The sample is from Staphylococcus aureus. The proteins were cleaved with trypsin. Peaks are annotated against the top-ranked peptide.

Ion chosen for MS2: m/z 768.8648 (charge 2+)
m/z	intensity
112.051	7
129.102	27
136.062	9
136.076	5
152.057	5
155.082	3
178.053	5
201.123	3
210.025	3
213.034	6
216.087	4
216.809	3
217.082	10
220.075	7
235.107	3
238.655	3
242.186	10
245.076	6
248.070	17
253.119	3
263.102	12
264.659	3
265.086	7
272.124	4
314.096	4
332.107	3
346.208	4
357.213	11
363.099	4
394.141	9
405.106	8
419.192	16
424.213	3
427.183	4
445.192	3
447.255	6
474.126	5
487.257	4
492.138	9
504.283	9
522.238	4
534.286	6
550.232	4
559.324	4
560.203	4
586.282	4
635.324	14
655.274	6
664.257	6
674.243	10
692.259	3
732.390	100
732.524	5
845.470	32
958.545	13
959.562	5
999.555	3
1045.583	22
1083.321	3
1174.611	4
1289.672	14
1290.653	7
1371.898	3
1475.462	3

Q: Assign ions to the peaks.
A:
m/z 346.21: y4
m/z 447.26: y5 +T
m/z 534.29: y6 +S
m/z 635.32: y7 +T
m/z 732.39: y8 +P
m/z 845.47: y9 +I
m/z 958.55: y10 +I
m/z 1045.58: y11 +S
m/z 1174.61: y12 +E
m/z 1289.67: y13 +N(deam)
m/z 248.07: b2 +SC(cam)
m/z 363.10: b3 +N(deam)
m/z 492.14: b4 +E
m/z 692.26: b6 +SI
m/z 129.10: y1-H2O
m/z 201.12: y2-NH3
m/z 474.13: b4-H2O
m/z 674.24: b6-H2O
m/z 220.08: a2
m/z 664.26: a6
m/z 217.08: int(ES)
m/z 245.08: int(N(deam)E)
m/z 314.10: int(N(deam)ES-H2O)
m/z 332.11: int(N(deam)ES)
m/z 405.11: int(C(cam)N(deam)E)
m/z 445.19: int(N(deam)ESI)

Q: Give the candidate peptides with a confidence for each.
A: {"SC(cam)N(deam)ESIIPTSTGAAK": 0.99}

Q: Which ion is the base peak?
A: That peak, m/z 732.390, is y8: the last 8 residues (PTSTGAAK), charge 1+.

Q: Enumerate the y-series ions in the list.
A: y4, y5, y6, y7, y8, y9, y10, y11, y12 and y13.

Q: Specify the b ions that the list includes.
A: b2, b3, b4 and b6.

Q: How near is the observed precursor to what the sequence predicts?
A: The calculated m/z comes out at 768.8641, for an error of +0.9 ppm.